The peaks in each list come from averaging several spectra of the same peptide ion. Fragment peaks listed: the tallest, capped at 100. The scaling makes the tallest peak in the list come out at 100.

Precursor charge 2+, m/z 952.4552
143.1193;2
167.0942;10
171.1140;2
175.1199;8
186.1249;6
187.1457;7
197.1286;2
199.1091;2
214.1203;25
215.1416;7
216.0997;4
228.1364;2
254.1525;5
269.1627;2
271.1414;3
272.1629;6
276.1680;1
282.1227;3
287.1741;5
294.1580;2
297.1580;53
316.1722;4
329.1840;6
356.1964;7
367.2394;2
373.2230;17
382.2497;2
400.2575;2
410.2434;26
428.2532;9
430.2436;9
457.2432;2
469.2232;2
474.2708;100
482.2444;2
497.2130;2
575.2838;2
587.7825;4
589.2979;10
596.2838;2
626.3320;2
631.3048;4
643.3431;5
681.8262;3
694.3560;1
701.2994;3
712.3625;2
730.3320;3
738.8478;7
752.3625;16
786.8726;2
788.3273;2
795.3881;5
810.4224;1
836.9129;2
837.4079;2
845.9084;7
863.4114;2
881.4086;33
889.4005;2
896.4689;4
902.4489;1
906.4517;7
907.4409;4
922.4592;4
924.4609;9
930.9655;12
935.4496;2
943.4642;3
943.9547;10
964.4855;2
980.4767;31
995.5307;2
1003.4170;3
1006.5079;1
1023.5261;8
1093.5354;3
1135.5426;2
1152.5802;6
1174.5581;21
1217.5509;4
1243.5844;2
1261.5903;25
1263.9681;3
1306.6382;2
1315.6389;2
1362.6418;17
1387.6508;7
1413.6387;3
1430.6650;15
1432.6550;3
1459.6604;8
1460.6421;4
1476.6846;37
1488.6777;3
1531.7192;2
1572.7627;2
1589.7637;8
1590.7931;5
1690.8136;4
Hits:
- (+100.02)-GITINTSHVEYDTPTR: 99%
Mods: succinylation on the N-terminus
Chemical formula: C81H126N22O31
Calculated mass: 1902.8959 Da
Share of listed intensity explained: 40%
Peaks accounted for: 474.2708 -> y4; 881.4086 -> y7; 980.4767 -> y8; 373.2230 -> y3; 752.3625 -> y6; 1430.6650 -> b12; 943.9547 -> parent-NH3²⁺; 589.2979 -> y5; 924.4609 -> b8; 175.1199 -> y1; 1023.5261 -> b9; 906.4517 -> b8-H2O; 356.1964 -> y3-NH3; 329.1840 -> int(TIN); 1152.5802 -> b10; 907.4409 -> b8-NH3; 1413.6387 -> b12-NH3; 943.4642 -> parent-H2O²⁺; 1531.7192 -> b13; 863.4114 -> y7-H2O; 995.5307 -> a9; 457.2432 -> y4-NH3; 1315.6389 -> b11; 1135.5426 -> b10-NH3; 1006.5079 -> b9-NH3; 276.1680 -> y2

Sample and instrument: Sampled organism(s): Escherichia coli. The technique used to fragment the peptides was HCD.